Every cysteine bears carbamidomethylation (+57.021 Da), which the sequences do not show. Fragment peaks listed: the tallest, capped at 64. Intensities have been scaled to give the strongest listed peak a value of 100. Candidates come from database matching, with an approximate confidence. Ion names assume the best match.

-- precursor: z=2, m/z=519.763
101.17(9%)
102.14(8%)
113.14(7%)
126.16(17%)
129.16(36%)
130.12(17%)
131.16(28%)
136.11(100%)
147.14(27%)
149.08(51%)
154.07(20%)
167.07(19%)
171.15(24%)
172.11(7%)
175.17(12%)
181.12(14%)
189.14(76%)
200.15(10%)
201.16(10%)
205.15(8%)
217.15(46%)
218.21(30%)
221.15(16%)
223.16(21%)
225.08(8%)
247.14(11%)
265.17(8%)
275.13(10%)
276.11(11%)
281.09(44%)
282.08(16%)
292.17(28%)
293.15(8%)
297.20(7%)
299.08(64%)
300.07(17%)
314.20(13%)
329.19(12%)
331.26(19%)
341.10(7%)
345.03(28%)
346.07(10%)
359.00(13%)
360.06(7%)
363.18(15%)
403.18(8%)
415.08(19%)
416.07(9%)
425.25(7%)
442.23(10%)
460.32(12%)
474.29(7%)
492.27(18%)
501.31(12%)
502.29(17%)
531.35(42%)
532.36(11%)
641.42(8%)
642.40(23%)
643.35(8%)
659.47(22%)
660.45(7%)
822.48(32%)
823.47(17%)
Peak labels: 129.16: y1-H2O+ | 136.11: immonium Y | 147.14: y1+ | 189.14: a2+ | 200.15: y2-H2O+ | 201.16: y2-NH3+ | 217.15: b2+ | 218.21: y2+ | 314.20: y3-NH3+ | 331.26: y3+ | 460.32: y4+ | 531.35: y5+ | 532.36: y5+ M+1 | 641.42: y6-H2O+ | 642.40: y6-NH3+ | 643.35: y6-NH3+ M+1 | 659.47: y6+ | 660.45: y6+ M+1 | 822.48: y7+ | 823.47: y7+ M+1
Match: SEYQAEIAK 99%
PTMs: none
Formula: C45H71N11O17
Matched intensity: 44%
Cleavages seen: 7 of 8
Residues whose order the peaks leave open: S1-E2

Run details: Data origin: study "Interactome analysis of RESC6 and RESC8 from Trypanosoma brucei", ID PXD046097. The sample was sourced from Trypanosoma brucei. Recorded for this sample: strain: procyclic form 29-13; material: mitochondrial extract; extract: streptavidin pulldown of biotinylated proteins; genotype: RESC8-TurboID, RESC14 RNAi. Cleaved with trypsin. These are HCD spectra acquired on Orbitrap Fusion Lumos. MS2 resolution: low (0.5 m/z tolerance).